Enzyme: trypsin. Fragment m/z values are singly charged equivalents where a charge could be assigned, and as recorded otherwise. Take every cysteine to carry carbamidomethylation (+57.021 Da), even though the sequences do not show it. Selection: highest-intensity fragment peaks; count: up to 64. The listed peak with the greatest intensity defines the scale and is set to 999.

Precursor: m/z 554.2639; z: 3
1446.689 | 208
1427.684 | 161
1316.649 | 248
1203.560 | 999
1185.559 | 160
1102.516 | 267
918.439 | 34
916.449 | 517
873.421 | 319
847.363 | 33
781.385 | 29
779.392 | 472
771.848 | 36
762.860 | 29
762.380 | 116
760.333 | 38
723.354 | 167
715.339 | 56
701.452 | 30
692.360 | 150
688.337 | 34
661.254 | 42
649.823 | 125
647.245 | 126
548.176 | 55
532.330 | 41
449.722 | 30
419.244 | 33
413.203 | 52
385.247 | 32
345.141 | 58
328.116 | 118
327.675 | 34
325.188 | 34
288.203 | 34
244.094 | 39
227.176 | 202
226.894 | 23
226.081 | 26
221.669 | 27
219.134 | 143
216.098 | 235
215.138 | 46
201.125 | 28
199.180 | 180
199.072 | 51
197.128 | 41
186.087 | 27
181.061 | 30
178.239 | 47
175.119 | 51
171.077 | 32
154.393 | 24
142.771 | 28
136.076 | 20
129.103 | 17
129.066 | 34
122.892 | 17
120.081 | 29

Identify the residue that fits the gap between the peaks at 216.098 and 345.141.
Observed difference: 129.043. Matching residue: glutamate (E). Residue mass: 129.043.

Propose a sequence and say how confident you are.
TNELTGEHSCIMLR, probability 0.99

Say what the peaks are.
175.119 (y1+), 197.128 (int(LT-H2O)), 199.072 (b2-NH3+), 215.138 (int(LT)), 216.098 (b2+), 226.081 (int(NE-H2O)), 244.094 (int(NE)), 288.203 (y2+), 328.116 (b3-NH3+), 345.141 (b3+), 419.244 (y3+), 449.722 (y7-H2O++), 532.330 (y4+), 649.823 (y11-H2O++), 692.360 (y5+), 723.354 (y12++), 779.392 (y6+), 916.449 (y7+), 1102.516 (y9+), 1185.559 (y10-H2O+), 1203.560 (y10+), 1316.649 (y11+), 1427.684 (y12-H2O+)

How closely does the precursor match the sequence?
The m/z calculates to 554.2642, so the error is -0.6 ppm.

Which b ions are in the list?
b2 and b3.

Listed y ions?
y1, y2, y3, y4, y5, y6, y7, y9, y10, y11 and y12.

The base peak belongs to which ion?
The signal at m/z 1203.560 corresponds to y10+, namely the last 10 residues (TGEHSCIMLR), charge 1+.